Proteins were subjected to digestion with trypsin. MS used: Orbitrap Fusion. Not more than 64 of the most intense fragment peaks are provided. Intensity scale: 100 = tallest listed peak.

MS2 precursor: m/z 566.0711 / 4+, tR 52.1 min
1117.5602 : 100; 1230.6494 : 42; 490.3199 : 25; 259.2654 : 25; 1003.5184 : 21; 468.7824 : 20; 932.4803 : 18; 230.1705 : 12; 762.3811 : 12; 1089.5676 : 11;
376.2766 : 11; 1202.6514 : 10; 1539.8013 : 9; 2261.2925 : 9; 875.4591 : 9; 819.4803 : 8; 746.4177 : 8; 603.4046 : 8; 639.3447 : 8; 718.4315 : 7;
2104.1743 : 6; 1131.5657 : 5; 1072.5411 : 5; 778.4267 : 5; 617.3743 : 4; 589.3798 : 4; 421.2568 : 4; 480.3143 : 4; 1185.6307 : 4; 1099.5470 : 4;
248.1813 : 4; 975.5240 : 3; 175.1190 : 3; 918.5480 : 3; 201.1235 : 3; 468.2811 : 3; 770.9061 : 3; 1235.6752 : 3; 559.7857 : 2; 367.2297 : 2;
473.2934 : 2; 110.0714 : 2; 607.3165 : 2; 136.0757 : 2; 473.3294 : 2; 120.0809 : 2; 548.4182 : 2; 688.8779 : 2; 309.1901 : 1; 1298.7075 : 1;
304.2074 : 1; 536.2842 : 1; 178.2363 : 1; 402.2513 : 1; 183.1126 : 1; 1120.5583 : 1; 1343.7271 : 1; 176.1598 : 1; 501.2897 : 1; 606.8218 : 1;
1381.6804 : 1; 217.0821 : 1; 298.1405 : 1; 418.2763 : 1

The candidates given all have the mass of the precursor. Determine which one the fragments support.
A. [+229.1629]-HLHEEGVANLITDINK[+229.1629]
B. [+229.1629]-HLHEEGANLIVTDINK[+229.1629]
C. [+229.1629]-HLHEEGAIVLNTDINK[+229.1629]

B; [+229.1629]-HLHEEGANLIVTDINK[+229.1629]. The number of matched b and y ions is 12 for A, 17 for B and 13 for C.

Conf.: 0.99
Fragment assignments: 376.28 (y1 +K[+229.1629]), 490.32 (y2 +N), 603.40 (y3 +I), 718.43 (y4 +D), 819.48 (y5 +T), 918.55 (y6 +V), 367.23 (b1 +[+229.1629]-H), 480.31 (b2 +L), 617.37 (b3 +H), 309.19 (b3++), 746.42 (b4 +E), 875.46 (b5 +E), 932.48 (b6 +G), 1003.52 (b7 +A), 1117.56 (b8 +N), 1230.65 (b9 +L), 1343.73 (b10 +I), 473.29 (y2-NH3), 1099.55 (b8-H2O), 606.82 (b9-H2O++), 607.32 (b9-NH3++), 589.38 (a3), 975.52 (a7), 1089.57 (a8), 1202.65 (a9), 183.11 (VT-H2O internal), 201.12 (VT internal), 217.08 (TD internal), 110.07 (imm. H), 230.17 (intact tag)